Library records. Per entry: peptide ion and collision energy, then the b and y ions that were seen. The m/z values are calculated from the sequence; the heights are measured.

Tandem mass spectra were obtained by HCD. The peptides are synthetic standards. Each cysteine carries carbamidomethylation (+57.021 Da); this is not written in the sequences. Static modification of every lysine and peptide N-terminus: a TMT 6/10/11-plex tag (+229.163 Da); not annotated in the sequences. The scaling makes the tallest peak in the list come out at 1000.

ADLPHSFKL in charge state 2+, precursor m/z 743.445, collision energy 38
416.234 : 1000 <b2>
529.318 : 340 <b3>
957.572 : 330 <y6>
723.460 : 210 <y4>
489.360 : 130 <y2>
636.428 : 110 <y3>
677.898 : 90 <b8^2+>
1070.656 : 90 <y7>
301.207 : 80 <b1>
763.430 : 80 <b5>
860.519 : 80 <y5>
626.371 : 60 <b4>
850.462 : 50 <b6>
1185.683 : 40 <y8>
479.290 : 30 <y6^2+>
430.763 : 20 <y5^2+>
997.530 : 20 <b7>
425.735 : 10 <b6^2+>

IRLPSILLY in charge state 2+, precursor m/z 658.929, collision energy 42
398.766 : 1000 <b5^2+>
909.608 : 930 <b6>
455.308 : 720 <b6^2+>
511.850 : 600 <b7^2+>
796.524 : 570 <b5>
1022.692 : 450 <b7>
182.081 : 280 <y1>
295.165 : 230 <y2>
499.355 : 210 <b2>
343.254 : 100 <b1>
568.392 : 100 <b8^2+>
612.439 : 60 <b3>
974.603 : 40 <y8>
709.492 : 30 <b4>

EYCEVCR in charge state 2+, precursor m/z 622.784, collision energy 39
811.349 : 1000 <b4>
175.119 : 730 <y1>
886.355 : 410 <y6>
359.213 : 400 <b1>
910.418 : 380 <b5>
434.218 : 310 <y3>
682.307 : 300 <b3>
522.276 : 250 <b2>
723.291 : 110 <y5>
335.150 : 100 <y2>
563.261 : 80 <y4>

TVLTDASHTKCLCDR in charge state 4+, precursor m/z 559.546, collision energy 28
591.302 : 1000 <y7^2+>
759.445 : 881 <b5>
430.286 : 762 <b2>
659.831 : 548 <y8^2+>
175.119 : 524 <y1>
543.370 : 500 <b3>
540.778 : 476 <y6^2+>
703.348 : 428 <y9^2+>
917.514 : 310 <b7>
440.223 : 262 <y8^3+>
796.380 : 238 <y11^2+>
830.482 : 238 <b6>
331.218 : 190 <b1>
492.913 : 190 <y10^3+>
738.866 : 190 <y10^2+>
687.688 : 167 <b14^3+>
846.903 : 167 <y12^2+>
723.291 : 143 <y5>
644.418 : 95 <b4>
450.177 : 71 <y3>
469.234 : 71 <y9^3+>
504.964 : 71 <b10^3+>
527.790 : 71 <b8^2+>
558.308 : 71 <b11^3+>
563.261 : 71 <y4>
578.314 : 71 <b9^2+>
290.146 : 48 <y2>
564.938 : 48 <y12^3+>
952.980 : 48 <y14^2+>
596.003 : 24 <b12^3+>
649.346 : 24 <b13^3+>

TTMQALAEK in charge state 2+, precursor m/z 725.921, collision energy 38
376.276 : 1000 <y1>
576.355 : 250 <y3>
691.365 : 230 <b4>
762.402 : 220 <b5>
760.477 : 200 <y5>
505.318 : 180 <y2>
689.440 : 180 <y4>
331.218 : 170 <b1>
875.486 : 170 <b6>
432.266 : 150 <b2>
946.523 : 140 <b7>
1120.623 : 130 <y8>
1075.566 : 90 <b8>
563.306 : 70 <b3>
888.535 : 70 <y6>

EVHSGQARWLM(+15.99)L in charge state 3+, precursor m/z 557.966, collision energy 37
458.281 : 1000 <b2>
298.174 : 640 <b3^2+>
697.381 : 440 <b10^2+>
359.213 : 430 <b1>
547.799 : 380 <b8^2+>
341.690 : 280 <b4^2+>
640.839 : 260 <b9^2+>
539.279 : 210 <y9^2+>
595.340 : 180 <b3>
132.102 : 150 <y1>
370.200 : 140 <b5^2+>
434.230 : 120 <b6^2+>
279.137 : 100 <y2>
739.394 : 100 <b5>
990.519 : 90 <y8>
1077.551 : 90 <y9>
770.898 : 60 <b11^2+>
805.439 : 60 <y6>
469.748 : 50 <b7^2+>
734.402 : 30 <y5>
933.497 : 30 <y7>
682.372 : 20 <b4>
607.809 : 10 <y10^2+>

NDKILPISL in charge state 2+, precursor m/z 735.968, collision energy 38
521.837 : 1000 <b5^2+>
465.295 : 530 <b4^2+>
570.363 : 220 <b6^2+>
459.240 : 180 <b2>
626.905 : 180 <b7^2+>
429.271 : 100 <y4>
1042.666 : 80 <b5>
219.134 : 70 <y2>
929.582 : 70 <b4>
670.421 : 50 <b8^2+>
816.498 : 40 <b3>
344.213 : 30 <b1>
132.102 : 20 <y1>
542.355 : 20 <y5>
332.218 : 10 <y3>
1012.697 : 10 <y7>

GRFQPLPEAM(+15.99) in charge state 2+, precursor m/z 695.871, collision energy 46
408.240 : 1000 <b5^2+>
590.361 : 1000 <b3>
166.053 : 635 <y1>
464.782 : 539 <b6^2+>
443.293 : 423 <b2>
718.420 : 423 <b4>
237.090 : 346 <y2>
815.473 : 231 <b5>
513.308 : 212 <b7^2+>
928.557 : 212 <b6>
577.830 : 154 <b8^2+>
463.186 : 115 <y4>
287.192 : 77 <b1>
1154.652 : 58 <b8>

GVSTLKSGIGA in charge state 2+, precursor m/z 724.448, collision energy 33
651.413 : 1000 <b9^2+>
594.871 : 463 <b8^2+>
679.924 : 352 <b10^2+>
522.845 : 315 <b6^2+>
287.192 : 241 <b1>
566.361 : 241 <b7^2+>
386.260 : 204 <b2>
1062.636 : 167 <y9>
1161.704 : 130 <y10>
687.424 : 111 <b5>
761.472 : 111 <y6>
574.340 : 93 <b4>
874.556 : 74 <y7>
975.604 : 74 <y8>

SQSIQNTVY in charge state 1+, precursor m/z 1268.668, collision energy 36
532.293 : 1000 <b3>
445.261 : 440 <b2>
645.377 : 410 <b4>
773.435 : 410 <b5>
887.478 : 400 <b6>
317.202 : 250 <b1>
988.526 : 150 <b7>
1087.594 : 30 <b8>